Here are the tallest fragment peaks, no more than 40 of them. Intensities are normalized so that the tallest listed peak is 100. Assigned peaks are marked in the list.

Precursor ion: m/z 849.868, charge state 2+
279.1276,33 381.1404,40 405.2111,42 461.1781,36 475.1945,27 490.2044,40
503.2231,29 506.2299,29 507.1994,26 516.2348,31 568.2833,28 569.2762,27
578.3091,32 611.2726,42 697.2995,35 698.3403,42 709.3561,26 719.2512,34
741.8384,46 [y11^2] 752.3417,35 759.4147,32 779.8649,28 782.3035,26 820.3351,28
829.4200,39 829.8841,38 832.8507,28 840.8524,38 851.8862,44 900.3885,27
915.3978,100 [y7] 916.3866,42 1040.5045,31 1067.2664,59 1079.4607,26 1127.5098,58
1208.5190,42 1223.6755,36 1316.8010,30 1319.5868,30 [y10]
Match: TDYIQYPNYC[Carbamidomethyl]SFK
Estimated probability: 60%
Next best: anything else (prob. 40%)
Measured neutral mass: 1697.721 Da

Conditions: Recorded for this sample: organism: Macaca fascicularis; material: sperm. Proteins were cut into peptides with trypsin. The mass spectrometer was timsTOF Pro.